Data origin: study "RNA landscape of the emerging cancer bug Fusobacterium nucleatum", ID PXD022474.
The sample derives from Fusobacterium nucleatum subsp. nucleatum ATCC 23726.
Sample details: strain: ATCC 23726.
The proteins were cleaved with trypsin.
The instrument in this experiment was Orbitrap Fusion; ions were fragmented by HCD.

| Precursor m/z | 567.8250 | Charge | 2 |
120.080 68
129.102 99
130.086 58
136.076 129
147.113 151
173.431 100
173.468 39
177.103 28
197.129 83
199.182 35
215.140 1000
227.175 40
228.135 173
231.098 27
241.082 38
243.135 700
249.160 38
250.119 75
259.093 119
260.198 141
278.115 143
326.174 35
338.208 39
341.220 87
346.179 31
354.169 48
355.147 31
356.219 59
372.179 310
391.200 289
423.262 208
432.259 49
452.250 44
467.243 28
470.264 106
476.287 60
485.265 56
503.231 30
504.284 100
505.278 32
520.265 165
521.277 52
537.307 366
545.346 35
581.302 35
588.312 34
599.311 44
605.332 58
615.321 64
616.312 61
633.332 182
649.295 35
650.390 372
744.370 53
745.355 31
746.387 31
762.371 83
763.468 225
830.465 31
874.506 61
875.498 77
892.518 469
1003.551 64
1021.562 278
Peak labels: 147.113 -> y1, 260.198 -> y2, 423.262 -> y3, 537.307 -> y4, 650.390 -> y5, 763.468 -> y6, 892.518 -> y7, 1021.562 -> y8, 243.135 -> b2, 372.179 -> b3, 485.265 -> b4, 129.102 -> y1-18, 130.086 -> y1-17, 874.506 -> y7-18, 875.498 -> y7-17, 1003.551 -> y8-18, 354.169 -> b3-18, 215.140 -> a2, 199.182 -> internal II-28, 227.175 -> internal II, 228.135 -> internal IN, 231.098 -> internal EE-28, 241.082 -> internal EE-18, 250.119 -> internal NY-28, 259.093 -> internal EE, 278.115 -> internal NY, 338.208 -> internal EII-18, 341.220 -> internal IIN, 356.219 -> internal EII, 391.200 -> internal INY, 470.264 -> internal EIIN, 504.284 -> internal IINY, 136.076 -> immonium Y
Sequence: IEEIINYIK
Confidence: 99%
Could also be: none
Molecular formula: C53H87N11O16
Precursor mass error: +2.0 ppm
Intensity explained: 78%
Bonds covered: 8 of 8
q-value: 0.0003
Source protein: Histidine--tRNA ligase (hisS, Q8RGJ5)
Species: Fusobacterium nucleatum
Neutral mass: 1133.635 Da